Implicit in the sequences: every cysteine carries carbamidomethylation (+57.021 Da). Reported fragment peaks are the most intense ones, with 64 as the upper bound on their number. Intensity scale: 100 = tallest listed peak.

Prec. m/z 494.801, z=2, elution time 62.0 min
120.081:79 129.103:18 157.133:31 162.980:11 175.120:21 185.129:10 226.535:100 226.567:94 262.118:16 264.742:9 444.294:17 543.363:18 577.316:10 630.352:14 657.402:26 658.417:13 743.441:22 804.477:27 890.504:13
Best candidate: ALFNVVVAR - confident, 99%
Mods: none; Chemical formula: C46H77N13O11; Monoisotopic mass: 987.5866 Da; Share of listed intensity explained: 49%; Bonds covered: 6 of 8; Neutral mass: 987.587 Da; Residues whose order the peaks leave open: A1-L2
Fragment annotation: 120.081 [imm F]; 157.133 [a2]; 175.120 [y1]; 185.129 [b2]; 262.118 [internal FN]; 444.294 [y4]; 543.363 [y5]; 657.402 [y6]; 743.441 [b7]; 804.477 [y7]

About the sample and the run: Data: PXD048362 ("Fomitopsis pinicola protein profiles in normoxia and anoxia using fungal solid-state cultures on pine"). The sample originates from Fomitopsis pinicola. Protease used: trypsin. Instrument of acquisition: Orbitrap Exploris 480.